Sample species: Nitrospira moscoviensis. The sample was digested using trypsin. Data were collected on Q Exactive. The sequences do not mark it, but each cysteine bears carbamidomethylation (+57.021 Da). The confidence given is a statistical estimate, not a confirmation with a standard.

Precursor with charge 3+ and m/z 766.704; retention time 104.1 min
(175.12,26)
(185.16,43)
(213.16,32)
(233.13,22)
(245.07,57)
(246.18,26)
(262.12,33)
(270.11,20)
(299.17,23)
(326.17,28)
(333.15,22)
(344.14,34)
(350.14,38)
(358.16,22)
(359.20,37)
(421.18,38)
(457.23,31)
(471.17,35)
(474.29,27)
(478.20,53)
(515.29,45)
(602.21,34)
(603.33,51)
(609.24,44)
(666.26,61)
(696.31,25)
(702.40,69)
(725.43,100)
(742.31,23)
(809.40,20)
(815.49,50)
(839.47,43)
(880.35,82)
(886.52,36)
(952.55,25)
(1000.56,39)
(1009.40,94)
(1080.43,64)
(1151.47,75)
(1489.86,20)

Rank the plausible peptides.
  [-17.0265]-QTHAGMGVDEAAFNALVEDLVK: 99%

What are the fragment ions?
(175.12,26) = ?
(185.16,43) = int LV-CO
(213.16,32) = int LV
(233.13,22) = ?
(245.07,57) = int DE
(246.18,26) = y2
(262.12,33) = int FN
(270.11,20) = ?
(299.17,23) = int NAL
(326.17,28) = ?
(333.15,22) = int AFN
(344.14,34) = int VDE
(350.14,38) = b3
(358.16,22) = int EDL
(359.20,37) = ?
(421.18,38) = b4
(457.23,31) = int LVED
(471.17,35) = ?
(474.29,27) = y4
(478.20,53) = b5
(515.29,45) = ?
(602.21,34) = ?
(603.33,51) = y5
(609.24,44) = b6
(666.26,61) = b7
(696.31,25) = ?
(702.40,69) = y6
(725.43,100) = ?
(742.31,23) = b15++
(809.40,20) = ?
(815.49,50) = y7
(839.47,43) = ?
(880.35,82) = b9
(886.52,36) = y8
(952.55,25) = ?
(1000.56,39) = y9
(1009.40,94) = b10
(1080.43,64) = b11
(1151.47,75) = b12
(1489.86,20) = ?

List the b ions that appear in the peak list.
b3, b4, b5, b6, b7, b9, b10, b11, b12 and b15.